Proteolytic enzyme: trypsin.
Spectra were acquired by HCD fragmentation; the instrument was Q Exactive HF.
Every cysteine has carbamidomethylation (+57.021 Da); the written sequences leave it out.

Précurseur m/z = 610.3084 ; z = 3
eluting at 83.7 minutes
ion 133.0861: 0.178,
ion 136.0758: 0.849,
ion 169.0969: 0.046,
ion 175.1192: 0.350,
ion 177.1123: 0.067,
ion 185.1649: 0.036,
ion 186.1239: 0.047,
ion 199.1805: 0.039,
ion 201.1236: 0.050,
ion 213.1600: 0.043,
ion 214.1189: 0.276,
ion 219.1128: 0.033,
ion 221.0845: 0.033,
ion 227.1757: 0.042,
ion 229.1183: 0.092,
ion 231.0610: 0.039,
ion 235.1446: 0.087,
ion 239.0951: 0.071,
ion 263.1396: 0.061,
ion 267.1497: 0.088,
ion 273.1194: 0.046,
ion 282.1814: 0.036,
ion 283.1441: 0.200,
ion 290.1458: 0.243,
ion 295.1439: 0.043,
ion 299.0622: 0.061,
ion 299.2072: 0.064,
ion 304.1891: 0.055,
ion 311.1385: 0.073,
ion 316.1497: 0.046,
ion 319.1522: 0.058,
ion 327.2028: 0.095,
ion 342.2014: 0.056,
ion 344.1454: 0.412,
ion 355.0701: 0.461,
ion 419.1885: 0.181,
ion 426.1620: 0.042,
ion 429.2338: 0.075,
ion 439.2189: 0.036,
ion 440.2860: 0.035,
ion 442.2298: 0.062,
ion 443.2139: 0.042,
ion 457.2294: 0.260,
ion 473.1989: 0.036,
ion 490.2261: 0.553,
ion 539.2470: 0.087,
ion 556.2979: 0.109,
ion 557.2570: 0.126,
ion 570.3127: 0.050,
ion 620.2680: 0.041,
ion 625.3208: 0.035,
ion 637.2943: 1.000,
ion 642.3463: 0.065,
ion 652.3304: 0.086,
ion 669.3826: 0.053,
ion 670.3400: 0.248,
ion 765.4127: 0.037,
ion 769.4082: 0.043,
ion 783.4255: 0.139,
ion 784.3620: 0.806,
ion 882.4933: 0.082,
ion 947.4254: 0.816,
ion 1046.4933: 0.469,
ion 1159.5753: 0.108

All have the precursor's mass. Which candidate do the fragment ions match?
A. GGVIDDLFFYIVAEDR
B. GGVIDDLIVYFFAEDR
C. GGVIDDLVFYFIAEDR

B
For the b and y ions, the match counts are 10 for A, 17 for B and 12 for C.

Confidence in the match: 99%
Fragment annotation:
mz,ion
136.0758,Imm-Y
175.1192,y1
185.1649,internal-VI-CO
186.1239,a3
199.1805,internal-LI-CO
201.1236,internal-ID-CO
213.1600,internal-VI
214.1189,b3
219.1128,internal-FA
227.1757,internal-LI
229.1183,internal-ID
231.0610,internal-DD
235.1446,internal-VY-CO
263.1396,internal-VY
267.1497,internal-FF-CO
273.1194,y2-NH3
283.1441,internal-YF-CO
290.1458,y2
295.1439,internal-FF
299.2072,a4
311.1385,internal-YF
319.1522,y5²⁺
327.2028,b4
342.2014,internal-DLI
344.1454,internal-IDD
419.1885,y3
442.2298,b5
443.2139,internal-VIDD
457.2294,internal-IDDL
473.1989,y4-NH3
490.2261,y4
539.2470,b6-H2O
557.2570,b6
620.2680,y5-NH3
637.2943,y5
642.3463,a7
652.3304,b7-H2O
670.3400,b7
765.4127,b8-H2O
783.4255,b8
784.3620,y6
882.4933,b9
947.4254,y7
1046.4933,y8
1159.5753,y9